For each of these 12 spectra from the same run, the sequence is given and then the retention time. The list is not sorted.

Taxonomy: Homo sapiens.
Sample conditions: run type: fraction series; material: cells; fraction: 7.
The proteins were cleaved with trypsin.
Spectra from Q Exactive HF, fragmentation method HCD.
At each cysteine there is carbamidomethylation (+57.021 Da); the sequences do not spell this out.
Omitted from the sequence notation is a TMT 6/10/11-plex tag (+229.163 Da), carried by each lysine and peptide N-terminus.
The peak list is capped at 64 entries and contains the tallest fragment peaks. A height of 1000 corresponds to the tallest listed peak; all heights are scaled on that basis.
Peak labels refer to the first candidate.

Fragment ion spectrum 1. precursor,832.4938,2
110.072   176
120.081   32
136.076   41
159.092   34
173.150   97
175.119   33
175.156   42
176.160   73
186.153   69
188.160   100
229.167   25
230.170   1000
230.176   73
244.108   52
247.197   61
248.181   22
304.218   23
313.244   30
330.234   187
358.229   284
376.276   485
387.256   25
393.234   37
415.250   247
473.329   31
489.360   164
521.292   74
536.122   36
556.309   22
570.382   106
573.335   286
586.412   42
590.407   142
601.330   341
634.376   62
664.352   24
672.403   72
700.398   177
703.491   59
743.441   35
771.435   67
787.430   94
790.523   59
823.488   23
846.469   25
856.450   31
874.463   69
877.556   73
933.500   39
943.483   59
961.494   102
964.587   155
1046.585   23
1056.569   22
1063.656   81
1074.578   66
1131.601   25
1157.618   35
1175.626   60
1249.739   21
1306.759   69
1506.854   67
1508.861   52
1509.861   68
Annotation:
159.092,imm. W
230.170,intact tag
244.108,int(GW)
330.234,a1
358.229,b1
376.276,y1
387.256,a2
415.250,b2
489.360,y2
573.335,a3
590.407,y3
601.330,b3
672.403,a4
700.398,b4
703.491,y4
787.430,b5
790.523,y5
823.488,parent-H2O++
846.469,a6
856.450,b6-H2O
874.463,b6
877.556,y6
933.500,a7
943.483,b7-H2O
961.494,b7
964.587,y7
1046.585,a8
1056.569,b8-H2O
1063.656,y8
1074.578,b8
1157.618,b9-H2O
1175.626,b9
1249.739,y9
1306.759,y10
Ranking:
1. QGWVSSSLTLK - 0.99
RT (min): 88.3

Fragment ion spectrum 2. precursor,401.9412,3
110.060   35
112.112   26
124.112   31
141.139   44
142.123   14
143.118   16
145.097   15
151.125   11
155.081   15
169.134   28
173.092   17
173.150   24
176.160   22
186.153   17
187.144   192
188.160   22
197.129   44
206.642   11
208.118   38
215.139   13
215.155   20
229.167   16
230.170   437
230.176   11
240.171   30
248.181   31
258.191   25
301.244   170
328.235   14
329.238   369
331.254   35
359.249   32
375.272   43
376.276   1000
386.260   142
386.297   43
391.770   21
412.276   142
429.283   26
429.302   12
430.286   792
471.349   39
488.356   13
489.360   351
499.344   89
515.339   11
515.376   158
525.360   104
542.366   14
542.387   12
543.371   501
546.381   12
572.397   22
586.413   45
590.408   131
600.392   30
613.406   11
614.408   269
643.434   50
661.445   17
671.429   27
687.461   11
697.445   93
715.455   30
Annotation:
145.097,int(AT-CO)
155.081,int(AT-H2O)
173.092,int(AT)
187.144,int(TL-CO)
197.129,int(TL-H2O)
215.139,int(TL)
230.170,intact tag
301.244,a1
329.238,b1
359.249,y1-NH3
376.276,y1
412.276,b2-H2O
429.283,y6-H2O++
430.286,b2
471.349,y2-H2O
489.360,y2
515.376,a3
525.360,b3-H2O
543.371,b3
572.397,y3-H2O
586.413,a4
590.408,y3
614.408,b4
643.434,y4-H2O
661.445,y4
687.461,a5
697.445,b5-H2O
715.455,b5
Ranking:
1. VTLATLK - 0.99
RT (min): 75.1

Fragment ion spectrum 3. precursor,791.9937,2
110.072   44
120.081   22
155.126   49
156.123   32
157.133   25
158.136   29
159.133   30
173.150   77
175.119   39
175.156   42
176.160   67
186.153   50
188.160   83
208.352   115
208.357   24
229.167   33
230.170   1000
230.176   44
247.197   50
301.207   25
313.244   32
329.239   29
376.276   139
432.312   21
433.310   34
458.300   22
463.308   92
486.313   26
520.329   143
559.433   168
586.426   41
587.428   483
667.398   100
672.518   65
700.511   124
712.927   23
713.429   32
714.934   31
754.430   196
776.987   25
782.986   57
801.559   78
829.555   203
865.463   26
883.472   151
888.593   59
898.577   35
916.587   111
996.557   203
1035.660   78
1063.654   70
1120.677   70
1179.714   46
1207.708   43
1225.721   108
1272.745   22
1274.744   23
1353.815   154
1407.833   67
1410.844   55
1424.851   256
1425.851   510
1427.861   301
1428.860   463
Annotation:
120.081,imm. F
230.170,intact tag
376.276,y1
463.308,y2
520.329,y3
559.433,a1
587.428,b1
667.398,y4
672.518,a2
700.511,b2
754.430,y5
782.986,parent-H2O++
801.559,a3
829.555,b3
865.463,y6-H2O
883.472,y6
888.593,a4
898.577,b4-H2O
916.587,b4
996.557,y7
1035.660,a5
1063.654,b5
1120.677,b6
1179.714,a7
1207.708,b7
Ranking:
1. KIESFGSK - 0.99
RT (min): 43.7

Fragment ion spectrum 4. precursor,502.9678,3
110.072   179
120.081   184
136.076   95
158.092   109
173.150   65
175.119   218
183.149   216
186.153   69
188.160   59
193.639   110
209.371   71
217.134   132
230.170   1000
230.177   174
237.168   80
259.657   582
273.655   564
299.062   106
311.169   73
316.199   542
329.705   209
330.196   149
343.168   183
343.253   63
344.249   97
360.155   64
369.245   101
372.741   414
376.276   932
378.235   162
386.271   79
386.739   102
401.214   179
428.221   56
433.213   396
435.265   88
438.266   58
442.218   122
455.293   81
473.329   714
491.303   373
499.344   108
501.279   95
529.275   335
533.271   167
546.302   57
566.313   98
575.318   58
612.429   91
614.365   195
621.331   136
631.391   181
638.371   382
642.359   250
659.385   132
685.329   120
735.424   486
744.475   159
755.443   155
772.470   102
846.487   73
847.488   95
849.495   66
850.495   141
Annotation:
120.081,imm. F
193.639,b1++
230.170,intact tag
273.655,b2++
330.196,b3++
360.155,int(PFD)
376.276,y1
386.271,b1
386.739,b4++
435.265,b5++
491.303,y2
529.275,b2-NH3
546.302,b2
566.313,b7++
631.391,a3
638.371,y3
642.359,b3-NH3
659.385,b3
735.424,y4
744.475,a4
755.443,b4-NH3
772.470,b4
Ranking:
1. RCILPFDK - 0.99
RT (min): 68.1

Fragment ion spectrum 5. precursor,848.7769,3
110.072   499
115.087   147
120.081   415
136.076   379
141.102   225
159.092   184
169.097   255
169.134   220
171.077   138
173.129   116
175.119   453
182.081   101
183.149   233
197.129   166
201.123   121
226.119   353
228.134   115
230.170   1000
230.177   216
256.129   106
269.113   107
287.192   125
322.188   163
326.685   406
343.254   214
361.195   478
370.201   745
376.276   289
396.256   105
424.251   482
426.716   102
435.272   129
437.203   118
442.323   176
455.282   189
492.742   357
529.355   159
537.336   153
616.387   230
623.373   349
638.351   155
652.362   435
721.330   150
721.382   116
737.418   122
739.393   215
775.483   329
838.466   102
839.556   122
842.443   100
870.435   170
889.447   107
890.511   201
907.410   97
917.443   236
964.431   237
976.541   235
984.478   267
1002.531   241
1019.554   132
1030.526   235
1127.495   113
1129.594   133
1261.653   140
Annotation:
110.072,imm. H
120.081,imm. F
173.129,int(SL-CO)
175.119,y1
201.123,int(SL)
228.134,int(LN)
230.170,intact tag
287.192,b1
322.188,y2
326.685,b4++
361.195,b5-H2O++
370.201,b5++
396.256,a2
424.251,b2
426.716,b6-H2O++
435.272,y3
492.742,b7++
537.336,b3
652.362,b4
721.382,b5-H2O
739.393,b5
775.483,y6
842.443,a6
870.435,b6
890.511,y7
984.478,b7
1002.531,y8-NH3
1019.554,y8
1129.594,y9-H2O
1261.653,y10
Ranking:
1. GHLDSMNVSLNQEDLNLLFR - 0.99
RT (min): 118.7

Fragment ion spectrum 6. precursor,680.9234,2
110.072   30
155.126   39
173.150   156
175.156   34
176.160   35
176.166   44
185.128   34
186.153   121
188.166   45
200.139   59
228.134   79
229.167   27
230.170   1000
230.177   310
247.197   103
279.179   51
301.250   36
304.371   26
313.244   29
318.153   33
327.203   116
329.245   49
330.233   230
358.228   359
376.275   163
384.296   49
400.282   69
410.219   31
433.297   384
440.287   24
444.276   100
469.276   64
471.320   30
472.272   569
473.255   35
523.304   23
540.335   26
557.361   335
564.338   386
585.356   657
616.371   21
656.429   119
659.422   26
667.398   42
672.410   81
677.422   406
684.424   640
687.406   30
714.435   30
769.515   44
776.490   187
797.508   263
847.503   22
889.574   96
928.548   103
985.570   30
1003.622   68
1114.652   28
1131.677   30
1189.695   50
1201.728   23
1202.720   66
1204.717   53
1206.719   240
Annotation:
200.139,int(NL-CO)
228.134,int(NL)
230.170,intact tag
327.203,int(NLV)
330.233,a1
358.228,b1
376.275,y1
433.297,y2
440.287,int(NLVI)
444.276,a2
472.272,b2
557.361,a3
564.338,y3
585.356,b3
656.429,a4
667.398,b4-NH3
672.410,parent-NH3++
677.422,y4
684.424,b4
769.515,a5
776.490,y5
797.508,b5
889.574,y6
928.548,b6
985.570,b7
1003.622,y7
Ranking:
1. QNLVIMGK - 0.99
RT (min): 69.2

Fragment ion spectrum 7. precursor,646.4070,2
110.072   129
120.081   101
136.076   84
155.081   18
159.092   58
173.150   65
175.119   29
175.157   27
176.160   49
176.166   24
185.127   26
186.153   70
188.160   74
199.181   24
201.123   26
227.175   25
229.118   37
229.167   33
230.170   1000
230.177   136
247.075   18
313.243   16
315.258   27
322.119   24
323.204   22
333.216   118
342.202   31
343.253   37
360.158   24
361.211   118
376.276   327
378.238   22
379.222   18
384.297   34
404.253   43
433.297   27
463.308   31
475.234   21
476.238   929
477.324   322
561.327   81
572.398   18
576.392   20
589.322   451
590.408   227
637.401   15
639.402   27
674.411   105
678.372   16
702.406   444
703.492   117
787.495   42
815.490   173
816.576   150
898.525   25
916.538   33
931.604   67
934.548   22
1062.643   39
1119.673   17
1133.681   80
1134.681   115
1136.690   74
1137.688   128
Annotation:
199.181,int(LL-CO)
201.123,int(DL-CO)
227.175,int(LL)
229.118,int(DL)
230.170,intact tag
333.216,a1
342.202,int(DLL)
361.211,b1
376.276,y1
476.238,b2
477.324,y2
561.327,a3
572.398,y3-H2O
589.322,b3
590.408,y3
637.401,parent-H2O++
674.411,a4
702.406,b4
703.492,y4
787.495,a5
815.490,b5
816.576,y5
898.525,b6-H2O
916.538,b6
931.604,y6
Ranking:
1. MDLLLTK - 0.99
RT (min): 101.6

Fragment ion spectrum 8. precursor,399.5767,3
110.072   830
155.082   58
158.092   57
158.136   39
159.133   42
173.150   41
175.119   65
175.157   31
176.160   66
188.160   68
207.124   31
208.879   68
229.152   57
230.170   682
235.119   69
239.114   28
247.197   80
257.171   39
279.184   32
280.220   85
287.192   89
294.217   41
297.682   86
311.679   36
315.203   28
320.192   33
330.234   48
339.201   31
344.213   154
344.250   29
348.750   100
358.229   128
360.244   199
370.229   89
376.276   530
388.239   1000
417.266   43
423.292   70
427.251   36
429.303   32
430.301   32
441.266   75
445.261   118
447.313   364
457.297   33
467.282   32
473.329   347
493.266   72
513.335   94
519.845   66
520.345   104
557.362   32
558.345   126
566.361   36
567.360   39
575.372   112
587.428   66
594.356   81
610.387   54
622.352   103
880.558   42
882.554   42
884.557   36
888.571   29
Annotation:
110.072,imm. H
207.124,int(PH-CO)
230.170,intact tag
235.119,int(PH)
287.192,b1
311.679,b4++
360.244,a2
370.229,b2-H2O
376.276,y1
388.239,b2
429.303,y2-H2O
447.313,y2
457.297,a3
467.282,b3-H2O
557.362,y3-H2O
558.345,y3-NH3
575.372,y3
594.356,a4
622.352,b4
Ranking:
1. GTPHQAK - 0.99
RT (min): 9.7

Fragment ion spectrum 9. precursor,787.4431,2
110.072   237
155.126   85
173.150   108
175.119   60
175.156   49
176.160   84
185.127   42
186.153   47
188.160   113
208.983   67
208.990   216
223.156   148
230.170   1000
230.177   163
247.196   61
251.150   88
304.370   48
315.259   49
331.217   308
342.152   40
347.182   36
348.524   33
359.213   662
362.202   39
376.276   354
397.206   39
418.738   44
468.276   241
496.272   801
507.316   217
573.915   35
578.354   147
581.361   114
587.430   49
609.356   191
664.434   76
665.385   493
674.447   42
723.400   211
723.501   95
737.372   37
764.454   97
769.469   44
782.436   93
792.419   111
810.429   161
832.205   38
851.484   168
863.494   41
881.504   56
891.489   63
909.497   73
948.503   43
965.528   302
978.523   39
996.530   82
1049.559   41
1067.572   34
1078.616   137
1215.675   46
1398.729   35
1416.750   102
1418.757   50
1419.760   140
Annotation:
110.072,imm. H
223.156,int(HI-CO)
230.170,intact tag
251.150,int(HI)
331.217,a1
359.213,b1
376.276,y1
397.206,b5-NH3++
468.276,a2
496.272,b2
507.316,y2
578.354,y3
581.361,a3
609.356,b3
665.385,y4
723.400,b4
764.454,y5
782.436,a5
792.419,b5-H2O
810.429,b5
851.484,y6
881.504,a6
891.489,b6-H2O
909.497,b6
948.503,y7-NH3
965.528,y7
978.523,b7-H2O
996.530,b7
1049.559,b8-H2O
1067.572,b8
1078.616,y8
1215.675,y9
Ranking:
1. EHINSVSAMK - 0.99
RT (min): 31.8

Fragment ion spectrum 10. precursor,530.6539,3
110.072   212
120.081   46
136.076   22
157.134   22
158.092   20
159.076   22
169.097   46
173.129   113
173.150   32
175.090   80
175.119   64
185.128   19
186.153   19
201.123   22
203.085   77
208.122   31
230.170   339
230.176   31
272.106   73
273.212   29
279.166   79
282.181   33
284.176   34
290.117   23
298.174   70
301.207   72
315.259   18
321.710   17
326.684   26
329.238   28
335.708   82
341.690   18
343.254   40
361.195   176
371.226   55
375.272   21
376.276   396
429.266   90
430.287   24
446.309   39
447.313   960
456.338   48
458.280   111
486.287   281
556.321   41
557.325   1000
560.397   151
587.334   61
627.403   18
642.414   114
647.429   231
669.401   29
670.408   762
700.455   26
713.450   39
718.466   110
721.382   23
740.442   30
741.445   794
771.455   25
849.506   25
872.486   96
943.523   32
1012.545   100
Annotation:
157.134,int(AI-CO)
159.076,int(AS)
173.129,int(SI-CO)
175.090,int(AM-CO)
185.128,int(AI)
201.123,int(SI)
203.085,int(AM)
230.170,intact tag
272.106,int(MAS-H2O)
273.212,a1
290.117,int(MAS)
301.207,b1
376.276,y1
429.266,b2
430.287,y2-NH3
447.313,y2
486.287,b3
557.325,b4
560.397,y3
642.414,a5
647.429,y4
670.408,b5
700.455,y5-H2O
713.450,a6
718.466,y5
741.445,b6
849.506,y6
872.486,b7
943.523,b8
1012.545,b9-H2O
Ranking:
1. AQGAIAMASIAK - 0.99
RT (min): 76.1

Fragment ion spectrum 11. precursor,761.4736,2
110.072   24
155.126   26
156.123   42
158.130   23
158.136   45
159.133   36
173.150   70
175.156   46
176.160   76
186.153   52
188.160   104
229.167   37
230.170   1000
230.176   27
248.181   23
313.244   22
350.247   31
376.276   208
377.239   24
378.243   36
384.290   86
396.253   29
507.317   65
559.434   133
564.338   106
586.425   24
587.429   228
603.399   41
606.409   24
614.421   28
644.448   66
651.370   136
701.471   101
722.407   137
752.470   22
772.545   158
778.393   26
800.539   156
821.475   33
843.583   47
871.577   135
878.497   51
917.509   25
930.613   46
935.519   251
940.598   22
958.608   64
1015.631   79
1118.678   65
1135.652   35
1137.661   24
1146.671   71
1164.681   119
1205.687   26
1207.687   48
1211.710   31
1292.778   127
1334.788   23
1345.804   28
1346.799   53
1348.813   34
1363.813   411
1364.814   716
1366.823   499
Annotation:
230.170,intact tag
376.276,y1
507.317,y2
559.434,a1
564.338,y3
587.429,b1
644.448,b2
651.370,y4
701.471,b3
722.407,y5
752.470,parent-H2O++
772.545,a4
800.539,b4
821.475,y6
843.583,a5
871.577,b5
878.497,y7
917.509,y8-H2O
930.613,a6
935.519,y8
940.598,b6-H2O
958.608,b6
1015.631,b7
1118.678,a8
1146.671,b8
Ranking:
1. KGGVASGMK - 0.99
RT (min): 26.0

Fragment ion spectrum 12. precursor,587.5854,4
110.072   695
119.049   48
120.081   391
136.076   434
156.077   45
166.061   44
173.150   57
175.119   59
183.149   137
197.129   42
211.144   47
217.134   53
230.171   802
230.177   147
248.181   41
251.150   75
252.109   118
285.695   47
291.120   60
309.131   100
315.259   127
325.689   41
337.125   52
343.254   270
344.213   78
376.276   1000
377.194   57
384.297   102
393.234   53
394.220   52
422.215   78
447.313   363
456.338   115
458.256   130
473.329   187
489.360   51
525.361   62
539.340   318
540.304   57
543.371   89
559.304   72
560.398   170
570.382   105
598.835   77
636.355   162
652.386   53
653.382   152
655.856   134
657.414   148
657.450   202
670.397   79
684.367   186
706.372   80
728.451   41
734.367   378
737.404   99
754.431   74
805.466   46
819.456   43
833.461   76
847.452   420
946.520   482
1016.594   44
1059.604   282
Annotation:
110.072,imm. H
120.081,imm. F
136.076,imm. Y
230.171,intact tag
251.150,int(IH)
252.109,int(HN)
309.131,int(HNG)
344.213,b1
376.276,y1
422.215,int(IHNG)
458.256,b2
539.340,y2
559.304,a3
598.835,b8++
636.355,y3-NH3
653.382,y3
655.856,b9++
684.367,b10++
706.372,a4
734.367,b4
737.404,y4-NH3
754.431,y4
819.456,a5
847.452,b5
946.520,b6
1059.604,b7
Ranking:
1. NNEFIVIHNGIITNYK - 0.99
RT (min): 91.6